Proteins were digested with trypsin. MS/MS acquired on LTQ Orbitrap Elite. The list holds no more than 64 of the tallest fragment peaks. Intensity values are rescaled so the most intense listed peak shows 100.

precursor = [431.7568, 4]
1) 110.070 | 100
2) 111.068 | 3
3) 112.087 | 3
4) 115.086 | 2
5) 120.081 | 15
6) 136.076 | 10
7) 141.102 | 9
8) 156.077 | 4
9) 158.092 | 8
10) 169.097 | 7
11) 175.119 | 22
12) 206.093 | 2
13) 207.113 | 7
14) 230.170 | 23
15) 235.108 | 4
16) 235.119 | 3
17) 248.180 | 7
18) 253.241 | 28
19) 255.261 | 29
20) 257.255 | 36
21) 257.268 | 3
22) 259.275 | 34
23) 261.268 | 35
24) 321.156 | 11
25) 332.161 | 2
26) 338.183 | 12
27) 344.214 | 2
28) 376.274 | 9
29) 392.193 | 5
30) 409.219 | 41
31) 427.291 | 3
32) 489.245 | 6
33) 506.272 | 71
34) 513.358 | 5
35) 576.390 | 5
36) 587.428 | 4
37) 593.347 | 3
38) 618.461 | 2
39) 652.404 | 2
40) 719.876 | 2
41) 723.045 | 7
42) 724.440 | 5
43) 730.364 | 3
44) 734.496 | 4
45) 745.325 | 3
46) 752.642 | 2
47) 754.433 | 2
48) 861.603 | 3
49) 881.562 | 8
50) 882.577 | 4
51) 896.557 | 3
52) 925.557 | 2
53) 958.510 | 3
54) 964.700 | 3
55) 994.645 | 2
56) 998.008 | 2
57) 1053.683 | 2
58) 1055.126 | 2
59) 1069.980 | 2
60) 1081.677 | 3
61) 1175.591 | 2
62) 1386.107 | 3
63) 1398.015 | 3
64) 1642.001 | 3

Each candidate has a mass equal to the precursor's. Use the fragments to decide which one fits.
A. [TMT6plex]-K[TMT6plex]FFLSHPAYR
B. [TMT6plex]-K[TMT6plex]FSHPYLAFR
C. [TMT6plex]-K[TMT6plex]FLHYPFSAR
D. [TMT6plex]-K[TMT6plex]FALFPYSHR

A = [TMT6plex]-K[TMT6plex]FFLSHPAYR.

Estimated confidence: 0.99
Identified fragments: y1 = 175.12 | y2 = 338.18 | y3 = 409.22 | y4 = 506.27 | y6 = 730.36 | b1 = 587.43 | b2 = 734.50 | b3 = 881.56 | b4 = 994.65 | b5 = 1081.68 | y1-NH3 = 158.09 | y2-NH3 = 321.16 | y3-NH3 = 392.19 | y4-NH3 = 489.25 | a5 = 1053.68 | internal PA-CO = 141.10 | internal PA = 169.10 | internal AY-CO = 207.11 | internal AY = 235.11 | internal HP = 235.12 | internal PAY = 332.16 | immonium H = 110.07 | immonium R-NH3 = 112.09 | immonium F = 120.08 | immonium Y = 136.08 | tag ion = 230.17